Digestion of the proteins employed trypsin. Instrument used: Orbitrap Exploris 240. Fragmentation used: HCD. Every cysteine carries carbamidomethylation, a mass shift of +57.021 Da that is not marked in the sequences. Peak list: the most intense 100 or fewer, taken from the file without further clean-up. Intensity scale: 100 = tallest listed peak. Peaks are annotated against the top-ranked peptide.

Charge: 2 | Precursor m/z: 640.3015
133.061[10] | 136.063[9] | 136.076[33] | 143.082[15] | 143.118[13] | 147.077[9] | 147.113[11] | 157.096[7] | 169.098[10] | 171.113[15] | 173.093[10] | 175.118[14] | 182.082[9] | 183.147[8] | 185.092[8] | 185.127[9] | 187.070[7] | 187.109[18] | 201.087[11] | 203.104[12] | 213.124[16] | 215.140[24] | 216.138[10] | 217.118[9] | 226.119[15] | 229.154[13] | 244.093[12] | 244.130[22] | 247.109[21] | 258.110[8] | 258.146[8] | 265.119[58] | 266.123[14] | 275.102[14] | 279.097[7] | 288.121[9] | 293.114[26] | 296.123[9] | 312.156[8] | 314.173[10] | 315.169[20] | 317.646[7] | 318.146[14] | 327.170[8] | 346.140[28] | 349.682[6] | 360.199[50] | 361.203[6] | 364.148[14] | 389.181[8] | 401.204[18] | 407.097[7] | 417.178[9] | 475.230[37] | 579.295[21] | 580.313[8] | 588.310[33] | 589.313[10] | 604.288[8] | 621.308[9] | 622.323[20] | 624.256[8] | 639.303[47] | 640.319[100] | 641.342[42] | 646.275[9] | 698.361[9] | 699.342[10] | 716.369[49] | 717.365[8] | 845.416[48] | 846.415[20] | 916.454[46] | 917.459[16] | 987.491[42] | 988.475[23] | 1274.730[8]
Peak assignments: y1 +R = 175.12, y3 +GQ = 360.20, y4 +D = 475.23, y5 +I = 588.31, y6 +Q = 716.37, y7 +E = 845.42, y8 +A = 916.45, y9 +A = 987.49, b2 +EY = 293.11, b3 +A = 364.15, y6-H2O = 698.36, y6-NH3 = 699.34, y6-H2O^2 = 349.68, b2-H2O = 275.10, b3-H2O = 346.14, b4-H2O = 417.18, a2 = 265.12, AA internal = 143.08, AE-CO internal = 173.09, AE internal = 201.09, EQ internal = 258.11, Imm-Y = 136.08, a2 M+1 = 266.12, y3 M+1 = 361.20, y5 M+1 = 589.31, y6 M+1 = 717.37, y7 M+1 = 846.42, y8 M+1 = 917.46
Peptide: EYAAEQIDGQR (very strong)
Molecular formula: C53H82N16O21 | Intensity explained: 47% | Measured neutral mass: 1278.588 Da